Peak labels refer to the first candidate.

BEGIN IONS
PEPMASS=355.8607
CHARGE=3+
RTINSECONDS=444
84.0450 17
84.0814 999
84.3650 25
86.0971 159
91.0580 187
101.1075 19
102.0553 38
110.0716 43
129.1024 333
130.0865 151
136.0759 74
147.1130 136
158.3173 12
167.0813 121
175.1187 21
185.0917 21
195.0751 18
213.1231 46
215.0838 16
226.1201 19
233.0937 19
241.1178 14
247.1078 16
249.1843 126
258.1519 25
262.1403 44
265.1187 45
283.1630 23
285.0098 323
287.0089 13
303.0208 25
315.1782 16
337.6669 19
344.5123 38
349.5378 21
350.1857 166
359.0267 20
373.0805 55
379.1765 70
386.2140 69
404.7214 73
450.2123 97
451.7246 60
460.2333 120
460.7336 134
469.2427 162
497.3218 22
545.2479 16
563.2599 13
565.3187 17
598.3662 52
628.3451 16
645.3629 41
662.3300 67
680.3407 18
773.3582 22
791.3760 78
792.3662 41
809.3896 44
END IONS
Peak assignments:
84.0814: imm. K-17
129.1024: y1-18
350.1857: p-17^3+
469.2427: y7^2+
86.0971: imm. L/I
130.0865: y1-17
147.1130: y1
460.7336: y7-17^2+
460.2333: b7^2+
136.0759: imm. Y
404.7214: y6^2+
451.7246: b7-17^2+
262.1403: y2
645.3629: y5
102.0553: imm. E
337.6669: b5-17^2+
101.1075: a1
84.0450: imm. E-18
628.3451: y5-17
241.1178: b2-17
563.2599: internal-EYNR
Best hit: KEYNRIDK
Confidence in the match: 99%
Modified residues: none | Chemical formula: C46H76N14O15 | Calculated monoisotopic mass: 1064.5615 Da | Precursor mass error: -1.1 ppm | Bonds covered: 5 of 7 | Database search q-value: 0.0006 | Protein: Serine/threonine-protein phosphatase 4 regulatory subunit 2 (A0A7M7GIS0) | Species: Nasonia vitripennis | Precursor neutral mass: 1064.560 Da

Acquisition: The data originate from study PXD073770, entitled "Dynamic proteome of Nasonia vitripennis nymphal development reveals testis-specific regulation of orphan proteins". Sample source (organism): Nasonia vitripennis. The digesting enzyme was trypsin. Measured on Q Exactive HF.